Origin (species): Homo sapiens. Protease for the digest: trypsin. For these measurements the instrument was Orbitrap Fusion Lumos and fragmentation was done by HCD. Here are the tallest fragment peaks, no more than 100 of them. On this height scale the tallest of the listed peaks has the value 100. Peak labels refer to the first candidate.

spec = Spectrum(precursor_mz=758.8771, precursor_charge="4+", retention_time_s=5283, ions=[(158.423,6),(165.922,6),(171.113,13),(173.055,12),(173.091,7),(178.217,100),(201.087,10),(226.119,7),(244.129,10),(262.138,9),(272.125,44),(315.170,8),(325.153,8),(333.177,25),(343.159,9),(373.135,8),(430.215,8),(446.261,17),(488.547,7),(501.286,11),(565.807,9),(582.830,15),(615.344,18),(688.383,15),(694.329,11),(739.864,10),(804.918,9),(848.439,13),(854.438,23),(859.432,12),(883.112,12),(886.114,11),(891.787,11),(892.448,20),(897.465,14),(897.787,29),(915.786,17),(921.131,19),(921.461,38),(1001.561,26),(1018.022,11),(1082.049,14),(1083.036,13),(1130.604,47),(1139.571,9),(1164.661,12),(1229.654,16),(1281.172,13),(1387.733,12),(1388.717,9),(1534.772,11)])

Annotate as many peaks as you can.
ion	m/z
y2 +DK	262.138
y3 +A	333.177
y4 +I	446.261
y6 +EI	688.383
y8 +K[GG]A	1001.561
y8++	501.286
y9 +E	1130.604
y9++	565.807
y10 +V	1229.654
y10++	615.344
y12 +GT	1387.733
y18++	1082.049
y22++	1281.172
y22+++	854.438
y23+++ +E	897.465
y24+++ +A	921.131
b2 +GD	173.055
b3 +V	272.125
b4 +A	343.159
y3-H2O	315.170
b4-H2O	325.153
a3	244.129
internal VA	171.113
internal AE-CO	173.091
internal AE	201.087
internal AEGD	373.135
y24+++ iso1	921.461

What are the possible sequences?
GDVAEGDLIEHFSQFGTVEK[GG]AEIIADK (0.99)